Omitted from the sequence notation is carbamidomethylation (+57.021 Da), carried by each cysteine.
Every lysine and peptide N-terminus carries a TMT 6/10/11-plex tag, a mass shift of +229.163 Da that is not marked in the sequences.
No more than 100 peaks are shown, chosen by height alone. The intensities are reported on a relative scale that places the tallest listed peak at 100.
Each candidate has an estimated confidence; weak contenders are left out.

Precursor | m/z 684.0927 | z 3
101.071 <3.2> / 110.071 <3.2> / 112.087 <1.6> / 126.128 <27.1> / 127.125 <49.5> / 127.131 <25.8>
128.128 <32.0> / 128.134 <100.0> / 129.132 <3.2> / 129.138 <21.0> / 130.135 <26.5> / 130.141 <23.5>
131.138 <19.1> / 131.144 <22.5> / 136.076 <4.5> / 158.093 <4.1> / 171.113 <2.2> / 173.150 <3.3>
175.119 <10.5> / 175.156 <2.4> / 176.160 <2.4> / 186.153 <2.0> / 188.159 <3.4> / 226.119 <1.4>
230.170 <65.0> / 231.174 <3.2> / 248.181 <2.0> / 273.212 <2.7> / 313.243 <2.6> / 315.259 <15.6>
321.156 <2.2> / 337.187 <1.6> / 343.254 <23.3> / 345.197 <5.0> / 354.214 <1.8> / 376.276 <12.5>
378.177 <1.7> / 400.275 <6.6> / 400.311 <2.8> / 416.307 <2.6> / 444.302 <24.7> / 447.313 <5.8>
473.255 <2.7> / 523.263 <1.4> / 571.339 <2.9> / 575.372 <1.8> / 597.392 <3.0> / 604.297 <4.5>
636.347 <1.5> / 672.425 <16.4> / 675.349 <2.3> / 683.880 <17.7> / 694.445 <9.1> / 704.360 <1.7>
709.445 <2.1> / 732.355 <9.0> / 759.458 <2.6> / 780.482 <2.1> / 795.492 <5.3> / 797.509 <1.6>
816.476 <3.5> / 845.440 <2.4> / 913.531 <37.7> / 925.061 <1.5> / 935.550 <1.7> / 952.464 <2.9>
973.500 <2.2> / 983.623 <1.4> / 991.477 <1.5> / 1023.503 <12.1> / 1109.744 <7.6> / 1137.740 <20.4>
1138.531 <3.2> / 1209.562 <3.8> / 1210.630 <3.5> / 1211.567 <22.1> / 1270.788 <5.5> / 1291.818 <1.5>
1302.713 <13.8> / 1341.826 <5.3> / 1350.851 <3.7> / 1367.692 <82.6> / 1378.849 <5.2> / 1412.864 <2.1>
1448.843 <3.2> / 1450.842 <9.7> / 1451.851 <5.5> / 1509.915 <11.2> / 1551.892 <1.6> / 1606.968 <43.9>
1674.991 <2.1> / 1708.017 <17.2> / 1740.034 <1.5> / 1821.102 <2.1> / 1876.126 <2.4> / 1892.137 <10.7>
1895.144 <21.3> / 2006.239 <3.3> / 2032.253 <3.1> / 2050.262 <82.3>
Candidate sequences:
1. ITPPAAKPGSPQAK (prob. 99%)
Mods: only the fixed ones
Calculated monoisotopic mass: 2049.2555 Da
Intensity explained: 70%
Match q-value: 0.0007
Protein match: Nuclear pore complex protein Nup214 (NUP214, P35658)
Taxon: Homo sapiens
Precursor neutral mass: 2049.256 Da
Assignments: reporter ion at 128.13, precursor at 2050.26, whole tag at 230.17, reporter ion at 127.13, y12 at 1606.97, y7 at 913.53, reporter ion at 128.13, reporter ion at 126.13, reporter ion at 130.14, reporter ion at 127.13, b2 at 444.30, reporter ion at 130.14, b1 at 343.25, reporter ion at 131.14, reporter ion at 129.14, b7 at 1137.74, reporter ion at 131.14, y13 at 1708.02, y4 at 672.43, a1 at 315.26, y1 at 376.28, y11 at 1509.92, int PPAAK at 694.45, a7 at 1109.74, y2 at 447.31, y8 at 1270.79, y9 at 1341.83, b10 at 1378.85, a10 at 1350.85, y6 at 816.48, whole tag iso1 at 231.17, reporter ion at 129.13, Q immonium at 101.07, int PAAK at 597.39, y5 at 759.46, a2 at 416.31, b5 at 709.45, b6 at 780.48, y10 at 1412.86, b13 at 1674.99, y3 at 575.37, int PPAA at 337.19, b9 at 1291.82

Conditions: Origin (species): Homo sapiens. The sample: material: esophageal biopsy; multiplexed: Barrett's esophagus, paired adjacent normal and non-Barrett's control biopsies. Cleavage enzyme: trypsin. Data acquired on Q Exactive HF-X. Fragment m/z values are singly charged equivalents where a charge could be assigned, and as recorded otherwise.